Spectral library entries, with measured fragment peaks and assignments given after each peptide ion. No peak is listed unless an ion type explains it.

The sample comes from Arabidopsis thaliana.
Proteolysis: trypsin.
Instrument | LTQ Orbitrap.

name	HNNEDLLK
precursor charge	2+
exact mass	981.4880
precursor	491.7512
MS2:
110.071(7742) <Imm-H>
129.102(5629) <y1-H2O>
130.086(4981) <y1-NH3>
147.113(6750) <y1>
252.108(1998) <b2>
260.196(2221) <y2>
373.281(1972) <y3>
482.750(2405) <precursor-H2O++>
483.244(4919) <precursor-NH3++>
592.216(1706) <b5-H2O>
610.224(9999) <b5>
695.311(2306) <a6>
723.306(7662) <b6>
845.439(5104) <y7>
Match probability: 0.99